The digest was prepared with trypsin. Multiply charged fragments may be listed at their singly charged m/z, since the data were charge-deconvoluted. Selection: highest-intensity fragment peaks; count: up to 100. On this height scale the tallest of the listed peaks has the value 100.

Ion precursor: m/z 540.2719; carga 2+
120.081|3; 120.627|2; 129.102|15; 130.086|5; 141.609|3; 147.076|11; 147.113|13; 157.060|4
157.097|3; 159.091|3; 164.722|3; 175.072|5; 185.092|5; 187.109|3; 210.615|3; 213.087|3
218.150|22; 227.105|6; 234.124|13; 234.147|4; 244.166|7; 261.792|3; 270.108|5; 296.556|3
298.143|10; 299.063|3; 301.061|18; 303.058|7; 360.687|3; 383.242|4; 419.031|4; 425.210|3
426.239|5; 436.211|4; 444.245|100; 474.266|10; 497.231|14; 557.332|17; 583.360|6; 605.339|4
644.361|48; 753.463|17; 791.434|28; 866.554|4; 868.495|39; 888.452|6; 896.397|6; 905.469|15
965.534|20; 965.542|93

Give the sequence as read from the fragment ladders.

The uncharged mass of the precursor at m/z 540.2719 (2+) is 1078.529 Da.

Here is the y series, read from the C-terminus and starting from water plus a proton (19.018):
y1 147.113: +128.095 = K
y2 218.150: +71.037 = A
y4 444.245: +226.095 = perhaps E + P (order unknown)
y5 557.332: +113.087 = L/I
y6 644.361: +87.029 = S
y7 791.434: +147.073 = F
y8 905.469: +114.035 = N
Going from the last y ion to the whole peptide (MH+): 174.07 = a mass that would fit S + S

Putting the steps together: <174.07>NFSL<226.095>AK. This is not a full sequence. Mass does not tell L from I, so L stands for either.

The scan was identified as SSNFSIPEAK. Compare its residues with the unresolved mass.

174.07 = SS (calculated 174.064)
226.095 = PE (calculated 226.095)
The peptide's calculated mass is 1078.529 Da.

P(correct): 0.99
Annotated peaks: 120.081 is imm. F | 129.102 is y1-H2O | 130.086 is y1-NH3 | 147.076 is a2 | 147.113 is y1 | 157.060 is b2-H2O | 175.072 is b2 | 218.150 is y2 | 227.105 is int(PE) | 426.239 is y4-H2O | 444.245 is y4 | 557.332 is y5 | 644.361 is y6 | 791.434 is y7 | 888.452 is y8-NH3 | 905.469 is y8